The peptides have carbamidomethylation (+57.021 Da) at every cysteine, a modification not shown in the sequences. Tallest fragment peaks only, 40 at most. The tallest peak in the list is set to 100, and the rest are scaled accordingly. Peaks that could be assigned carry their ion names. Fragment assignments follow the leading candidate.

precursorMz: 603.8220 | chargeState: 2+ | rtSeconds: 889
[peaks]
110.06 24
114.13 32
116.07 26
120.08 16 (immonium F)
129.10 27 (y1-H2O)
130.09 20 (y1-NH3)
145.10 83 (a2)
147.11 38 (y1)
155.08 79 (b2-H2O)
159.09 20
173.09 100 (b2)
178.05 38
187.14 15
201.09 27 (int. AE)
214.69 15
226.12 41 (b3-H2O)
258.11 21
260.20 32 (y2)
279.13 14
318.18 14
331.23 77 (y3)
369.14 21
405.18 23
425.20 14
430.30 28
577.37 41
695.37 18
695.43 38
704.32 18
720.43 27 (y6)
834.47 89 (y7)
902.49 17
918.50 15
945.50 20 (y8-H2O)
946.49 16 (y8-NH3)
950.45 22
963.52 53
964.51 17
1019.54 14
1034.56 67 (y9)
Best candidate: ATAENEFLALK
Posterior probability: 50%
Other possibilities: TAAENE[Methyl]FVALK, 40%

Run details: Peptides were generated by digestion with trypsin. The peptides were measured on Orbitrap Exploris 240.